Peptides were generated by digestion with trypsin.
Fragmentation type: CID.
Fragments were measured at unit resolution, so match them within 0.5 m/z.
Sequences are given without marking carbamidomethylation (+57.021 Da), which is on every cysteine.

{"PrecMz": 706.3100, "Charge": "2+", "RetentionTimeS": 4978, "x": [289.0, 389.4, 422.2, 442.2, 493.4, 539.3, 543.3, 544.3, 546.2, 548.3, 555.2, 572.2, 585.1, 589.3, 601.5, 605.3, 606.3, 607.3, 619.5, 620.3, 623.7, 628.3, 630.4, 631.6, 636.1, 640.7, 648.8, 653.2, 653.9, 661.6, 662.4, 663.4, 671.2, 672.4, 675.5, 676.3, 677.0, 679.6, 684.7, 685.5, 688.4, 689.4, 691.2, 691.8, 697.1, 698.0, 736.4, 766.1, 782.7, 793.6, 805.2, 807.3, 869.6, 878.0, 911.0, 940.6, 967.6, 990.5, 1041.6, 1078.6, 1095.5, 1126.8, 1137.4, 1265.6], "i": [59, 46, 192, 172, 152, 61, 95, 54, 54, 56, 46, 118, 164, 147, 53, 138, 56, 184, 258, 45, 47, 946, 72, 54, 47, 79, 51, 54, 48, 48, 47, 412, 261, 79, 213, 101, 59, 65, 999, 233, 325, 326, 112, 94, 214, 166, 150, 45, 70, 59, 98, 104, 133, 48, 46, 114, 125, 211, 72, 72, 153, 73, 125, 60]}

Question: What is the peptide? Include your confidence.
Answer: [+43.0058]-LCQCAENAFQK [0.90]

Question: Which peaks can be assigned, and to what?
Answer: 289.0 (a2), 422.2 (y3), 493.4 (y4), 548.3 (y9++), 605.3 (b4), 606.3 (b4 isotope), 607.3 (y5), 619.5 (y10-H2O++), 628.3 (y10++), 697.1 (prec-H2O++), 736.4 (y6), 805.2 (b6), 807.3 (y7), 967.6 (y8), 990.5 (b8), 1078.6 (y9-NH3), 1095.5 (y9), 1137.4 (b9), 1265.6 (b10)

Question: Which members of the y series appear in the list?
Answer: y3, y4, y5, y6, y7, y8, y9 and y10.